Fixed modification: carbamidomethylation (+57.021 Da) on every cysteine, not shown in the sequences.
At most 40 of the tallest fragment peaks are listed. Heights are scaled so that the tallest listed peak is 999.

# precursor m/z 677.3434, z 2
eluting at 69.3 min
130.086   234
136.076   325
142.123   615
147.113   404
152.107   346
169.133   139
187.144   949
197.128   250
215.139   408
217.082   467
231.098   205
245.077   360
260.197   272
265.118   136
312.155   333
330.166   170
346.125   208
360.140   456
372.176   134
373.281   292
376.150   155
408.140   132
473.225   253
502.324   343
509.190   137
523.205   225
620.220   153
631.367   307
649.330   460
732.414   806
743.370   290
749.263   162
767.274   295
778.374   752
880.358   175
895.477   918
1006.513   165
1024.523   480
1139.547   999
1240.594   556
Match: LTDEYTEELLK, almost certain, 99%
Molecular formula: C60H96N12O23
Calculated mass: 1352.6711 Da
Error: +0.8 ppm
Matched intensity: 76%
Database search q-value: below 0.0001
Precursor neutral mass: 1352.672 Da
Order not fixed by the main ion series: none
Peak annotations: 130.086 y1-17, 136.076 immonium Y, 147.113 y1, 187.144 a2, 197.128 b2-18, 215.139 b2, 217.082 TD internal, 231.098 TE internal, 245.077 DE internal, 260.197 y2, 265.118 YT internal, 312.155 b3-18, 330.166 b3, 346.125 TDE internal, 360.140 TEE internal, 372.176 EEL internal, 373.281 y3, 408.140 DEY internal, 473.225 TEEL internal, 502.324 y4, 509.190 TDEY internal, 523.205 EYTE internal, 631.367 y5, 732.414 y6, 895.477 y7, 1006.513 y8-18, 1024.523 y8, 1139.547 y9, 1240.594 y10

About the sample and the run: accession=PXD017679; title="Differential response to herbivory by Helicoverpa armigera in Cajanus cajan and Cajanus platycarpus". The sample analysed here came from Cajanus cajan. Experimental condition: material: leaf. The digest was prepared with trypsin. The mass spectrometer was Q Exactive HF.